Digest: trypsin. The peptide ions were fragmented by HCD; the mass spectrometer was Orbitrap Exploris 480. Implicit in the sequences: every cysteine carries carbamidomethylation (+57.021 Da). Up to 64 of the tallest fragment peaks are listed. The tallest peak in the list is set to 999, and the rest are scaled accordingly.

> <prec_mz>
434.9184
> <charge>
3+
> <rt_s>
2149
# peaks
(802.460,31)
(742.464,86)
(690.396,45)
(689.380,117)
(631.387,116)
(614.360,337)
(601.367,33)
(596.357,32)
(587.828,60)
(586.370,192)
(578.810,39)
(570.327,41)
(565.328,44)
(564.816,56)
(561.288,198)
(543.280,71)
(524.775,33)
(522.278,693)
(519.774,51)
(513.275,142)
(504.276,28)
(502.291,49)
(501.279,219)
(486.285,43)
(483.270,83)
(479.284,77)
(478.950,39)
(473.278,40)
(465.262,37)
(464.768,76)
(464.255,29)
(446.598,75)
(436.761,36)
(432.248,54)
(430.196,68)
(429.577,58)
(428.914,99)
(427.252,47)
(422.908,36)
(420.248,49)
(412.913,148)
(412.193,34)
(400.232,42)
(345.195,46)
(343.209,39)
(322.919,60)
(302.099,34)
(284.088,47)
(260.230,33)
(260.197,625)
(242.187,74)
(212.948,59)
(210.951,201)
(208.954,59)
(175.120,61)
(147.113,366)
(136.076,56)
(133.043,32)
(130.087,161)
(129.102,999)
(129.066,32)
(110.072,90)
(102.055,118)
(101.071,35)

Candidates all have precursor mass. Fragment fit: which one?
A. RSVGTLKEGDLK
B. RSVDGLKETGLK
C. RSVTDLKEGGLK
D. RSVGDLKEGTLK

Which one? A, RSVGTLKEGDLK. Matched b and y ions stand at 15 for A, 5 for B, 7 for C and 6 for D.

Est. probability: 99%
Annotated peaks: 129.102 y1-H2O; 522.278 b10++; 260.197 y2; 147.113 y1; 614.360 b6; 501.279 b5; 561.288 y5; 586.370 a6; 130.087 y1-NH3; 513.275 b10-H2O++; 102.055 E immonium; 689.380 y6; 428.914 precursor-H2O+++; 742.464 b7; 483.270 b5-H2O; 464.768 b9++; 242.187 y2-H2O; 543.280 y5-H2O; 430.196 internal-KEGD; 564.816 y11-H2O++; 432.248 y4; 427.252 b8-H2O++; 284.088 internal-EGD-H2O; 345.195 y6++; 400.232 b4; 343.209 b3; 578.810 b11++; 302.099 internal-EGD; 596.357 b6-H2O; 802.460 y7